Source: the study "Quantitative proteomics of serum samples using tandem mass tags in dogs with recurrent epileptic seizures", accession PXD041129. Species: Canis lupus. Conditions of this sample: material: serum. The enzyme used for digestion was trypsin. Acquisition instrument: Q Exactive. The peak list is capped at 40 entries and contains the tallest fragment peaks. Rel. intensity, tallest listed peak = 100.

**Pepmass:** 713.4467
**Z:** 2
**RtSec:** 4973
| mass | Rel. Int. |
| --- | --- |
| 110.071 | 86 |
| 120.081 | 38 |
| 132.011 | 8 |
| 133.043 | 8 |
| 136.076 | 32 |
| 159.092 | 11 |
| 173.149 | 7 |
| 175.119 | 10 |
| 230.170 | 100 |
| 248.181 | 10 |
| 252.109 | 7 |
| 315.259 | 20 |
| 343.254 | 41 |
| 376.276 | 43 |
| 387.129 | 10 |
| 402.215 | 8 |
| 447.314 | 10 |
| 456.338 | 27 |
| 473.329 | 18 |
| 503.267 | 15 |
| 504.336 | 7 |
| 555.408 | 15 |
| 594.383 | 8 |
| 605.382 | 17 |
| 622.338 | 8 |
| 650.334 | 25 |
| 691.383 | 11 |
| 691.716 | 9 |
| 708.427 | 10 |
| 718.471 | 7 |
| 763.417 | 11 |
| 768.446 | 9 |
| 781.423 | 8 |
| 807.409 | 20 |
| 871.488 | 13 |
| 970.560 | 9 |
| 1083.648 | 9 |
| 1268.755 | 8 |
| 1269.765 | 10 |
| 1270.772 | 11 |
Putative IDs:
* [TMT6plex]-LIVYNFAK[TMT6plex] [0.99]
Mods: a TMT 6/10/11-plex tag on the N-terminus and a TMT 6/10/11-plex tag on K8
Formula: C64[13C]8H114N12[15N]2O15
Calculated monoisotopic mass: 1424.8797 Da
Matched intensity: 52%
Bonds covered: 7 of 7
Neutral mass: 1424.879 Da
Fragment matches:
- 120.081: immonium F
- 136.076: immonium Y
- 230.170: cleaved tag
- 315.259: a1
- 343.254: b1
- 376.276: y1
- 447.314: y2
- 456.338: b2
- 555.408: b3
- 594.383: y3
- 708.427: y4
- 718.471: b4
- 871.488: y5
- 970.560: y6
- 1083.648: y7